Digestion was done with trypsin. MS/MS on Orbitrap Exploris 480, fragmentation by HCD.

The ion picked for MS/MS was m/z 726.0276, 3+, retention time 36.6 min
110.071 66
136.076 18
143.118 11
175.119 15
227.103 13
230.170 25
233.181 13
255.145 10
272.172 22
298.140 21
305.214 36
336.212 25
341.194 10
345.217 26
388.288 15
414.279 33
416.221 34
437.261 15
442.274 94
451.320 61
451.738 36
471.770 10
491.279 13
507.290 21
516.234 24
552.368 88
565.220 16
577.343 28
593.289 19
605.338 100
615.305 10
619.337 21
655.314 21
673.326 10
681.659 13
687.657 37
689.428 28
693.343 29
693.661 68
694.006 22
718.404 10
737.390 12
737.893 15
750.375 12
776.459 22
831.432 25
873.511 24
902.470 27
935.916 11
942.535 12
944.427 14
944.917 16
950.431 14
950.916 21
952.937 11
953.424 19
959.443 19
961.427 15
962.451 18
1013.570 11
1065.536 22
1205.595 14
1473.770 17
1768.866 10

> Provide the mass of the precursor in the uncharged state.
It is 2175.061 Da, since (m/z − 1.00728) × 3 gives that value.

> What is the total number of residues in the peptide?
13 amino acid residues.

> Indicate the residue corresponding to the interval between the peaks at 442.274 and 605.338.
Between the peaks lies a gap of 163.064, matching tyrosine (Y), for which the residue mass is 163.063.

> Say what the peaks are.
451.320 [y1 +K(tmtpro)]; 552.368 [y2 +T]; 689.428 [y3 +H]; 345.217 [y3++]; 776.459 [y4 +S]; 873.511 [y5 +P]; 437.261 [y5++]; 673.326 [y9++]; 442.274 [b1 +(tmtpro)-H]; 605.338 [b2 +Y]; 831.432 [b4 +PE]; 416.221 [b4++]; 902.470 [b5 +A]; 451.738 [b5++]; 1065.536 [b6 +Y]; 336.212 [y3-H2O++]; 942.535 [y6-H3PO4]; 471.770 [y6-H3PO4++]; 1013.570 [y7-H3PO4]; 507.290 [y7-H3PO4++]; 1473.770 [y11-H3PO4]; 737.390 [y11-H3PO4++]; 1205.595 [b8-H3PO4]; 414.279 [a1]; 577.343 [a2]; 227.103 [internal PE]; 298.140 [internal PEA]; 110.071 [imm(H)]; 136.076 [imm(Y)]; 305.214 [cleaved tag]; 737.893 [y11-H3PO4++ isotope]

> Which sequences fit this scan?
(tmtpro)-HYPEAYAS(ph)PSHTK(tmtpro)
Reliability: almost certain
Also possible: -

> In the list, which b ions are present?
b1, b2, b4, b5 and b6.